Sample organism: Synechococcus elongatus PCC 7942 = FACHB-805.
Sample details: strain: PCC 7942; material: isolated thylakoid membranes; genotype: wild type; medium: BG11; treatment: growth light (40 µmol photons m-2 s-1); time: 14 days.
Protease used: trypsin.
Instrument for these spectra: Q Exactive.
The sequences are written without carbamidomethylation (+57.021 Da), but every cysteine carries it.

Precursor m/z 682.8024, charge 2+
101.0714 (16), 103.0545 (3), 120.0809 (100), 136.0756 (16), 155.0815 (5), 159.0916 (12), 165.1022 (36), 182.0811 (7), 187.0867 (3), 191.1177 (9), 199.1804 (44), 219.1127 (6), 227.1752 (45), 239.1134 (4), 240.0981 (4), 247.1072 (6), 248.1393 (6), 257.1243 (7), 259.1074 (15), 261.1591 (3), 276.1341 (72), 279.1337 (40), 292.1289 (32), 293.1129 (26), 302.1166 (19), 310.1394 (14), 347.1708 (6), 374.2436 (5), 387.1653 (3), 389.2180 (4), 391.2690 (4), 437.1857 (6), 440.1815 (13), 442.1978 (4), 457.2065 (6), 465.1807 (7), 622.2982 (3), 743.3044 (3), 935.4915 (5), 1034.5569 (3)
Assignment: AFQQFPGM[Oxidation]YPY
ID confidence: likely
Not ruled out: n/a
Precursor neutral mass: 1363.590 Da
Annotated peaks:
101.0714 16 imm. Q
103.0545 3 unassigned
120.0809 100 imm. F
136.0756 16 imm. Y
155.0815 5 unassigned
159.0916 12 unassigned
165.1022 36 unassigned
182.0811 7 y1
187.0867 3 unassigned
191.1177 9 a2
199.1804 44 unassigned
219.1127 6 b2
227.1752 45 unassigned
239.1134 4 unassigned
240.0981 4 unassigned
247.1072 6 unassigned
248.1393 6 unassigned
257.1243 7 unassigned
259.1074 15 unassigned
261.1591 3 unassigned
276.1341 72 unassigned
279.1337 40 y2
292.1289 32 unassigned
293.1129 26 unassigned
302.1166 19 int(PGM[Oxidation])
310.1394 14 unassigned
347.1708 6 b3
374.2436 5 unassigned
387.1653 3 unassigned
389.2180 4 unassigned
391.2690 4 unassigned
437.1857 6 unassigned
440.1815 13 unassigned
442.1978 4 y3
457.2065 6 unassigned
465.1807 7 int(PGM[Oxidation]Y)
622.2982 3 b5
743.3044 3 y6
935.4915 5 unassigned
1034.5569 3 unassigned